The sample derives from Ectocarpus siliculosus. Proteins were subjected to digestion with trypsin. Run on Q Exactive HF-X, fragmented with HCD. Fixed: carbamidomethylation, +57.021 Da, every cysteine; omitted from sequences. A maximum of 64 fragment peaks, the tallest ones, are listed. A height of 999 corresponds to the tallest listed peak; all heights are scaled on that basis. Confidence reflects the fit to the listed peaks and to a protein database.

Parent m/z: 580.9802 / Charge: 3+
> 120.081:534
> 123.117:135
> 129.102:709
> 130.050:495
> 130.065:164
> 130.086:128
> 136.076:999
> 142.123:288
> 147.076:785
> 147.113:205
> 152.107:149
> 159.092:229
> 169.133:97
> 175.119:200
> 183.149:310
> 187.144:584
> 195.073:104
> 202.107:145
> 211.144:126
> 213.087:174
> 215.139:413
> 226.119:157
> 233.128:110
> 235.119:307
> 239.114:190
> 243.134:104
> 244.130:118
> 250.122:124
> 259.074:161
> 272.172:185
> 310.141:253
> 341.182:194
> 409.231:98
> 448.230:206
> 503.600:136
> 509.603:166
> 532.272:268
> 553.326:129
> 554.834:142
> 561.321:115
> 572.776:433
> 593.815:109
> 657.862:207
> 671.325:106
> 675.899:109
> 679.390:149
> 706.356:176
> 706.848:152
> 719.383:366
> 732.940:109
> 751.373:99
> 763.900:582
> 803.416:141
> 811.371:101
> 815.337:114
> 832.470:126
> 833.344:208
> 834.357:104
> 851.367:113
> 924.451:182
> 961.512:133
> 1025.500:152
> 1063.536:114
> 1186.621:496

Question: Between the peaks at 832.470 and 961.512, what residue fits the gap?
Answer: With a residue mass of 129.043, glutamate (E) matches the gap of 129.042.

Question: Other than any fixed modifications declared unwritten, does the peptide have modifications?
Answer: No, none to report.

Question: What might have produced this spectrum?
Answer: {"LTPDKPQELGTLWSR": "almost certain, 99%"}

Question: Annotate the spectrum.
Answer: Imm-W at 159.09 | y(1) at 175.12 | a(2) at 187.14 | b(2) at 215.14 | int. PDK at 341.18 | y(3) at 448.23 | y(13)^3 at 509.60 | y(10)^2 at 593.82 | y(11)^2 at 657.86 | y(6) at 719.38 | y(13)^2 at 763.90 | y(7) at 832.47 | y(8) at 961.51 | y(10) at 1186.62